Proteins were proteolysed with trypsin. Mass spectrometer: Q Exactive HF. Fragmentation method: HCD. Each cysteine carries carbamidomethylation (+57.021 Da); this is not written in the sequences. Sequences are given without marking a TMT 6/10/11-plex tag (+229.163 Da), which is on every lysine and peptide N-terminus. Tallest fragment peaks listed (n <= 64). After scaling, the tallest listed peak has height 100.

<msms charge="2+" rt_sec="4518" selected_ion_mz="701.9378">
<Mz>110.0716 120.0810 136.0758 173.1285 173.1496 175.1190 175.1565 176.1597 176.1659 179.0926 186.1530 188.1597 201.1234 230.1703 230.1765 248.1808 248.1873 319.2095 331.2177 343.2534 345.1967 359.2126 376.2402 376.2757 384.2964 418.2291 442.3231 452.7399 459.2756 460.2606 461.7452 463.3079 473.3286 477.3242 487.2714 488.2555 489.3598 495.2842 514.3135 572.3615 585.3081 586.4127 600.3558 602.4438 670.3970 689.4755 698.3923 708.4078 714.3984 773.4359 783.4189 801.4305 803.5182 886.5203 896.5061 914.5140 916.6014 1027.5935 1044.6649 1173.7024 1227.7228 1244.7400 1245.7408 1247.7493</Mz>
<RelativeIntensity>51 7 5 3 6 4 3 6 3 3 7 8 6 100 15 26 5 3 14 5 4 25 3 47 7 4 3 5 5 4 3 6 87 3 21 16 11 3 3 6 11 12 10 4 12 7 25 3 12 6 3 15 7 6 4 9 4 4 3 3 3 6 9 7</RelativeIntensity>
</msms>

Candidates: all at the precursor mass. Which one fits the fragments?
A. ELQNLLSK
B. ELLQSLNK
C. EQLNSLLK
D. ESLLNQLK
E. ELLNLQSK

Answer: C
The counts of b and y ions that match are 9 for A, 4 for B, 14 for C, 6 for D and 5 for E.

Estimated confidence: 0.99
Ions assigned:
y1	376.2757
y2	489.3598
y3	602.4438
y4	689.4755
y5	803.5182
y6	916.6014
y7	1044.6649
b1	359.2126
b2	487.2714
b3	600.3558
b4	714.3984
b5	801.4305
b6	914.5140
b7	1027.5935
b5-H2O	783.4189
b6-H2O	896.5061
a1	331.2177
a2	459.2756
a3	572.3615
a5	773.4359
a6	886.5203
intact tag	230.1703